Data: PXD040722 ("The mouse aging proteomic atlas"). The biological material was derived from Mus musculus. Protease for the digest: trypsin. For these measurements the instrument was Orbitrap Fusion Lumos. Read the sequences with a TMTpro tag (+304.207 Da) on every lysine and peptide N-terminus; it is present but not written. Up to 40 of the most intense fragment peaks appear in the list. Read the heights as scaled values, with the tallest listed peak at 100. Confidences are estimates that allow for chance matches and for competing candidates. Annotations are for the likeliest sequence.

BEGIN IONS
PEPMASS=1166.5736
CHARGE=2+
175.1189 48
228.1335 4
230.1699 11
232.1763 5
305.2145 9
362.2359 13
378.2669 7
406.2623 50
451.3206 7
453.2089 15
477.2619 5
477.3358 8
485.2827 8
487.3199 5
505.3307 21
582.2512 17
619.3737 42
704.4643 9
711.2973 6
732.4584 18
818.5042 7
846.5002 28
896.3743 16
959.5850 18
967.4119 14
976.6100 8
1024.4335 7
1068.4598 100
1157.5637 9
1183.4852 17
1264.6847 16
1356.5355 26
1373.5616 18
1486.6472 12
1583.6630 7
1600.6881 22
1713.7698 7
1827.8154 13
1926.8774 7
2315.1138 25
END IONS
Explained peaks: y1 +R (175.1189), y3 +YD (453.2089), y4 +E (582.2512), y5 +E (711.2973), y7 +GQ (896.3743), y8 +A (967.4119), y9 +T (1068.4598), y10 +D (1183.4852), y11 +W[Trp->Kynurenin] (1373.5616), y12 +L (1486.6472), y13 +N (1600.6881), y14 +L (1713.7698), y15 +N (1827.8154), y16 +V (1926.8774), b1 +T (406.2623), b2 +V (505.3307), b3 +N (619.3737), b4 +L (732.4584), b5 +N (846.5002), b6 +L (959.5850), b8 +W[Trp->Kynurenin]D (1264.6847), y11-17 (1356.5355), y13-17 (1583.6630), b2-18 (487.3199), a1 (378.2669), a2 (477.3358), a4 (704.4643), a5 (818.5042), parent-18^2+ (1157.5637), internal-NL (228.1335), whole tag (305.2145)
Assignment: TVNLNLW[Trp->Kynurenin]DTAGQEEYDR (confidence 90%)
Modifications: oxidation to kynurenine on W7
Formula: C94[13C]7H155N25[15N]2O36
Theoretical neutral mass: 2331.1304 Da
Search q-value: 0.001
Precursor neutral mass: 2331.133 Da
Residues whose order the peaks leave open: G11-Q12, Y15-D16